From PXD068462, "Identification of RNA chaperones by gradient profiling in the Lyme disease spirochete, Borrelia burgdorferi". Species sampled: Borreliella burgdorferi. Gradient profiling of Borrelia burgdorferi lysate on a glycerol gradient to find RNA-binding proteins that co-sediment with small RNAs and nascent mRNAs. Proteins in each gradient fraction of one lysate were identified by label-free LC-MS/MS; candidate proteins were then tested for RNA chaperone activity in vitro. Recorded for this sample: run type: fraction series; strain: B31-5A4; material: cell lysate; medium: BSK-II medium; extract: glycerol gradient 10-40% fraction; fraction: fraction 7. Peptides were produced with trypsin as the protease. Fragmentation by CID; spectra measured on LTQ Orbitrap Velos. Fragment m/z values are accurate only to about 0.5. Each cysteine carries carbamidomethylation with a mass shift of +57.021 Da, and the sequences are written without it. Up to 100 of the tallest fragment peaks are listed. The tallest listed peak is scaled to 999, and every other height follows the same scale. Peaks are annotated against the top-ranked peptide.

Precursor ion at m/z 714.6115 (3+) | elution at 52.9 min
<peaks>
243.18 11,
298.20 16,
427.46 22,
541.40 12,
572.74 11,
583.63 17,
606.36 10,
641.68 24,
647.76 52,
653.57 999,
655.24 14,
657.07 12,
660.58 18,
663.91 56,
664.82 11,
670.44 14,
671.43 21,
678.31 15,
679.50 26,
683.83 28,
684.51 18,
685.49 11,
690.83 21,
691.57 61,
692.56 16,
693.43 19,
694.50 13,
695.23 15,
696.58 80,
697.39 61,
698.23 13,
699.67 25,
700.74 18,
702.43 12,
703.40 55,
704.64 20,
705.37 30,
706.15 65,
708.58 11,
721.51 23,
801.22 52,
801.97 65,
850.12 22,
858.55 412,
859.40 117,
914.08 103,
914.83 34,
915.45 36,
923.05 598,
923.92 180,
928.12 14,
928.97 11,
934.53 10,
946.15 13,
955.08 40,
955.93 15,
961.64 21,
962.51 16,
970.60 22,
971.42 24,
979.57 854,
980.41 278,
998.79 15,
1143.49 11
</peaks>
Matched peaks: y15+++ 653.57; y10++ 663.91; y6-NH3 705.37; y11++ 721.51; y12++ 801.22; y13++ 858.55; y14-H2O++ 914.08; y14++ 923.05; b15++ 955.08; y15++ 979.57
Peptide matches:
- ALLENCDCFCHDEN[Deamidated]ESK 0.80
- anything else 0.20